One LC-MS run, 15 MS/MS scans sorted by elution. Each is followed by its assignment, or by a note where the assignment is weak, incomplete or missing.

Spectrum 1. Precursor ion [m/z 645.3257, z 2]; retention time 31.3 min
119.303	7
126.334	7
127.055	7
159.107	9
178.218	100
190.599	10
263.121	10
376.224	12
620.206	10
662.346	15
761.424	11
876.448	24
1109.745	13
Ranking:
- GGGK[GG]DVSAQATGK - 0.90
Elemental formula: C51H88N18O21 | Bonds covered: 4 of 12 | Precursor neutral mass: 1288.637 Da
Peak labels:
- 376.224: y4
- 662.346: y7
- 761.424: y8
- 876.448: y9

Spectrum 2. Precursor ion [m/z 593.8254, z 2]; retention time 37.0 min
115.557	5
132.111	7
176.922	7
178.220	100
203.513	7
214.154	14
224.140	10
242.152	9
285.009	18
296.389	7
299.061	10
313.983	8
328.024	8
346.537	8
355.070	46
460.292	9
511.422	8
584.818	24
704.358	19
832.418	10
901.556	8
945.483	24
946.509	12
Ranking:
- QLLQDEK[GG]AK - 0.90
- QLLQDEKAK[GG] - 0.10
The site of the modification is ambiguous.
Elemental formula: C50H87N15O18 | Bonds covered: 4 of 8 | Precursor neutral mass: 1185.636 Da
Peak labels, assuming the first:
- 214.154: a2
- 224.140: b2-H2O
- 242.152: b2
- 460.292: y3
- 584.818: p-H2O²⁺
- 704.358: y5
- 832.418: y6
- 945.483: y7

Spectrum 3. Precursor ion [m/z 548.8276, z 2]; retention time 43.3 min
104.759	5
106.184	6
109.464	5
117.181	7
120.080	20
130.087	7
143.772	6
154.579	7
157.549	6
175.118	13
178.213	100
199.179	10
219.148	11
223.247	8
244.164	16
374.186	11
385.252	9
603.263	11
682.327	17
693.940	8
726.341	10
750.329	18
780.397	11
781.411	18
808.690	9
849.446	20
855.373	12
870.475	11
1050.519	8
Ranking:
- IIQK[GG]DPLR - 0.90
Elemental formula: C48H85N15O14 | Bonds covered: 3 of 7 | Precursor neutral mass: 1095.641 Da
Peak labels:
- 175.118: y1
- 199.179: a2
- 385.252: y3
- 870.475: y6

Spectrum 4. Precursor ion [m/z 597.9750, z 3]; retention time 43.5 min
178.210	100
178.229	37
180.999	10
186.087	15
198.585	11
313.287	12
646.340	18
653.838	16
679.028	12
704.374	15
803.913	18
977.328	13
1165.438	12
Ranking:
- GQAQTPDGHADK[GG]ALLR - 0.60
Precursor neutral mass: 1790.903 Da
Peak labels:
- 186.087: b2
- 653.838: y11²⁺
- 704.374: y12²⁺
- 803.913: y14²⁺

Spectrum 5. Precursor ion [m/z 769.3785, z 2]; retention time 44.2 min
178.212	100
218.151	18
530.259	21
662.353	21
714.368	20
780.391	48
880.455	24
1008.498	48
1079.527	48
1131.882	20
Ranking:
- TDK[GG]AEVVNGYEAK - 0.90
Elemental formula: C65H104N18O25 | Bonds covered: 3 of 12 | Precursor neutral mass: 1536.742 Da
Peak labels:
- 218.151: y2
- 530.259: b4
- 780.391: y7
- 1008.498: y9

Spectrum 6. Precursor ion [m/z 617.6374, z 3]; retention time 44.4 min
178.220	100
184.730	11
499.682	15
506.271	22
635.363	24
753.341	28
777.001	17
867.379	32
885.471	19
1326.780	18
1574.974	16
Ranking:
- LK[GG]GHTSFVNSC[Carbamidomethyl]YPAR - 0.90
Elemental formula: C80H123N25O24S | Bonds covered: 4 of 14 | Precursor neutral mass: 1849.890 Da
Peak labels:
- 506.271: y4
- 753.341: y6
- 867.379: y7
- 885.471: b7

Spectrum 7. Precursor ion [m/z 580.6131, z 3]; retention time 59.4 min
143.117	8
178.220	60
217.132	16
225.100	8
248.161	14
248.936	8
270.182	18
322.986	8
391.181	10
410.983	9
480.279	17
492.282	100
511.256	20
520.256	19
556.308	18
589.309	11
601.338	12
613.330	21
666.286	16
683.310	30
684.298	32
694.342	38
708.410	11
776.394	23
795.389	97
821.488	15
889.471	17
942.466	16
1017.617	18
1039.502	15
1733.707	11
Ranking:
- QTK[GG]NDPFTSDPFTK - 0.90
Elemental formula: C76H114N20O27 | Bonds covered: 6 of 13 | Precursor neutral mass: 1738.817 Da
Peak labels:
- 248.161: y2
- 391.181: b6-NH3²⁺
- 492.282: y4
- 511.256: y9-H2O²⁺
- 520.256: y9²⁺
- 683.310: b5-H2O
- 684.298: b5-NH3
- 694.342: y6
- 795.389: y7
- 942.466: y8
- 1039.502: y9

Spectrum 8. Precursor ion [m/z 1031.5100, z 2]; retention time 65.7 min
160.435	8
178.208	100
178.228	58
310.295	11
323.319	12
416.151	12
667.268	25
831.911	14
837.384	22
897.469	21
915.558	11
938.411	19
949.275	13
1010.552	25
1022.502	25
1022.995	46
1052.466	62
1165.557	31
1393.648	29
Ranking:
- TPLDK[GG]DLINTGIC[Carbamidomethyl]ESSGK - 0.90
Elemental formula: C85H144N24O33S | Bonds covered: 6 of 17 | Precursor neutral mass: 2061.005 Da
Peak labels:
- 667.268: y6
- 837.384: y8
- 897.469: b7
- 938.411: y9
- 1010.552: b8
- 1022.502: p-H2O²⁺
- 1022.995: p-NH3²⁺
- 1052.466: y10
- 1165.557: y11
- 1393.648: y13

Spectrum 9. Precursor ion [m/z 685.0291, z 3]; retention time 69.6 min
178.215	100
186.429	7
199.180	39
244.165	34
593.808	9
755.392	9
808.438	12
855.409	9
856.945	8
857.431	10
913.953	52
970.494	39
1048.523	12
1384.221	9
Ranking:
- IIDK[GG]NGIHDLDNISFPK - 0.90
Elemental formula: C91H145N25O29 | Bonds covered: 4 of 16 | Precursor neutral mass: 2052.065 Da
Peak labels:
- 199.180: a2
- 244.165: y2
- 913.953: y15²⁺
- 970.494: y16²⁺
- 1048.523: y9

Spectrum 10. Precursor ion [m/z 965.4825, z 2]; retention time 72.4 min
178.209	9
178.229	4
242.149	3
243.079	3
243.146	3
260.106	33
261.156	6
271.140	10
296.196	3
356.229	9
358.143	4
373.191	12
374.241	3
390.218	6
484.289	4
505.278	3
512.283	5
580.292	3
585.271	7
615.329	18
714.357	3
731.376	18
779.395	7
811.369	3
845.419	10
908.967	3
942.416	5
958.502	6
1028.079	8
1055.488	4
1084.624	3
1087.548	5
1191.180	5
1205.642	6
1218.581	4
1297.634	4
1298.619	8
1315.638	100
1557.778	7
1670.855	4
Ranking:
- MQLK[GG]PMEINPEMLNK - 0.99
Elemental formula: C82H140N22O25S3 | Bonds covered: 11 of 14 | Precursor neutral mass: 1928.950 Da
Peak labels:
- 242.149: int(QL)
- 243.079: b2-NH3
- 243.146: y2-H2O
- 260.106: b2
- 261.156: y2
- 356.229: y3-H2O
- 358.143: int(PME)
- 373.191: b3
- 374.241: y3
- 484.289: int(QLK[GG])
- 505.278: y4
- 585.271: int(PMEIN)
- 615.329: b4
- 731.376: y6
- 779.395: y12²⁺
- 845.419: y7
- 958.502: y8
- 1087.548: y9
- 1218.581: y10
- 1297.634: y11-H2O
- 1298.619: y11-NH3
- 1315.638: y11
- 1557.778: y12
- 1670.855: y13

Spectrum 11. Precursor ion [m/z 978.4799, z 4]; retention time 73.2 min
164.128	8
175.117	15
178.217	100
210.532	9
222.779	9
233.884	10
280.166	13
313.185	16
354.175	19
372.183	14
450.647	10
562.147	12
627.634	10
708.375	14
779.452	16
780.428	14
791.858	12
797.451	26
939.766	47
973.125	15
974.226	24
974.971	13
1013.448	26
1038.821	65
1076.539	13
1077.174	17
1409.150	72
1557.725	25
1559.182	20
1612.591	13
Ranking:
- EK[GG]IQALPTVPVTEEHVGSGLEC[Carbamidomethyl]PVC[Carbamidomethyl]KDDYALGER - 0.60
Precursor neutral mass: 3909.890 Da
Peak labels:
- 175.117: y1
- 313.185: int(IQA)
- 354.175: b2-H2O
- 372.183: b2
- 708.375: y6
- 779.452: b6-H2O
- 780.428: b6-NH3
- 791.858: y13²⁺
- 797.451: b6
- 939.766: y25³⁺
- 974.226: p-NH3⁴⁺
- 1013.448: y18²⁺
- 1038.821: y28³⁺
- 1409.150: y25²⁺
- 1557.725: y28²⁺

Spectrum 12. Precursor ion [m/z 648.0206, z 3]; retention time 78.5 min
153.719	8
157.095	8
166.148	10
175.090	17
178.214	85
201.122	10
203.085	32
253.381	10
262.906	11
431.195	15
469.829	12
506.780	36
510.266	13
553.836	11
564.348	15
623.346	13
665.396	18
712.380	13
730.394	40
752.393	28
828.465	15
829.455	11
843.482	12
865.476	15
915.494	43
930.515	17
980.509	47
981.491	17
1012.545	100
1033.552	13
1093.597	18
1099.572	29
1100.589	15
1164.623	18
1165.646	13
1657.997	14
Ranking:
- MK[GG]SVGILSPSYTLLYR - 0.90
Elemental formula: C88H144N22O25S | Bonds covered: 7 of 15 | Precursor neutral mass: 1941.040 Da
Peak labels:
- 201.122: int(LS)
- 506.780: y8²⁺
- 564.348: y4
- 665.396: y5
- 712.380: b6-H2O
- 730.394: b6
- 828.465: y6
- 843.482: b7
- 915.494: y7
- 930.515: b8
- 1012.545: y8
- 1099.572: y9

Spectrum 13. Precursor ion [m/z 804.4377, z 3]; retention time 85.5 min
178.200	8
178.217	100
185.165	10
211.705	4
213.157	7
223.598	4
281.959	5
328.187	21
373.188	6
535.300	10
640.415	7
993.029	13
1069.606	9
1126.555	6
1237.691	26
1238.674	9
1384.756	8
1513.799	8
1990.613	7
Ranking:
- LVDVPFQVEFPAPK[GG]NELVQK - 0.90
Elemental formula: C112H175N27O32 | Bonds covered: 7 of 19 | Precursor neutral mass: 2410.291 Da
Peak labels:
- 185.165: a2
- 213.157: b2
- 328.187: b3
- 373.188: int(PFQ)
- 535.300: y8²⁺
- 993.029: y16²⁺
- 1069.606: y8
- 1237.691: y10
- 1384.756: y11
- 1513.799: y12

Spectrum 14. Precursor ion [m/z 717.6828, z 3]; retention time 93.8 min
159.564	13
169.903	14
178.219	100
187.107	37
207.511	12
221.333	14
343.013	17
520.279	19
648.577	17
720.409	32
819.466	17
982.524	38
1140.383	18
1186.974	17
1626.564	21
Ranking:
- DVYDDGK[GG]YVYVVTELMK - 0.90
Elemental formula: C97H147N21O32S | Bonds covered: 4 of 16 | Precursor neutral mass: 2150.027 Da
Peak labels:
- 187.107: a2
- 520.279: y4
- 720.409: y6
- 819.466: y7
- 982.524: y8

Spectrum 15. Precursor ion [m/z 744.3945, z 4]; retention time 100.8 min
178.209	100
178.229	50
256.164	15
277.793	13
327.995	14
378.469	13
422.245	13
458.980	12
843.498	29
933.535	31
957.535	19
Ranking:
- AALVVLENYYK[GG]DFTIYNPNLLTASK - 0.60
Precursor neutral mass: 2973.549 Da
Peak labels:
- 256.164: b3
- 422.245: y8²⁺
- 843.498: y8
- 957.535: y9

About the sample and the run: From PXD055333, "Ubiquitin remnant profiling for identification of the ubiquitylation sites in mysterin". This one is from Homo sapiens. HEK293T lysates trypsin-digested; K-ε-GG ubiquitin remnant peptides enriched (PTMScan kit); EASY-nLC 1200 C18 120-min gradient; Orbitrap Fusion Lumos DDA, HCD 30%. Sample conditions: strain: HEK293T; material: cells; genotype: mysterin RZ finger mutant (H4509A) overexpression; extract: K-ε-GG ubiquitin remnant peptide enrichment. Proteolytic enzyme: trypsin. Fragmentation was carried out by HCD, with Orbitrap Fusion Lumos as the instrument.